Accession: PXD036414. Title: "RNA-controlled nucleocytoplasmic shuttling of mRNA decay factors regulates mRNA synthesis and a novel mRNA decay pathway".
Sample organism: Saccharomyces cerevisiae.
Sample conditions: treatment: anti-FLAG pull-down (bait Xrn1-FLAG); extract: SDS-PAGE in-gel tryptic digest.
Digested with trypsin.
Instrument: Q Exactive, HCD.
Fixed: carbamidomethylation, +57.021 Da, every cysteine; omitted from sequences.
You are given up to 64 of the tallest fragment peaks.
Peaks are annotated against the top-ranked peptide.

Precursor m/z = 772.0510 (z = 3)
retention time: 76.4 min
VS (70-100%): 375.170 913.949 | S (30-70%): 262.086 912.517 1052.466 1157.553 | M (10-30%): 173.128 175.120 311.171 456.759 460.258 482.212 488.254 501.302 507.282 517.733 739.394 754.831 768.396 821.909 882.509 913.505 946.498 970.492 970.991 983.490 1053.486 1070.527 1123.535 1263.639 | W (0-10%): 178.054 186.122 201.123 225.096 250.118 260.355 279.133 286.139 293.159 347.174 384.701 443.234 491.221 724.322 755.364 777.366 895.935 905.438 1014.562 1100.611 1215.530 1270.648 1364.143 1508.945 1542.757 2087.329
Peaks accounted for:
int SI-CO	173.128
int SI	201.123
b2	262.086
int PST	286.139
b3-CH4SO	311.171
a3	347.174
b3	375.170
y7++	384.701
a4	460.258
b4	488.254
y7	768.396
y17++	821.909
y19-NH3++	905.438
y19++	913.949
y20++	970.492
y20++ iso1	970.991
y10	983.490
y11-NH3	1053.486
y11	1070.527
y12	1157.553
y13	1270.648
ID: M(ox)NLLPSTPSSISSAGSPNTAHTK (prob. 0.90)
PTMs: oxidation on M1
Formula: C96H160N28O36S
Theoretical neutral mass: 2313.1271 Da
Error: +1.8 ppm
Intensity explained: 53%
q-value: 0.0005
Protein: Transcription factor PDR1 (PDR1, P12383)
Residues: 337-359
Protein's organism: Saccharomyces cerevisiae
Precursor neutral mass: 2313.131 Da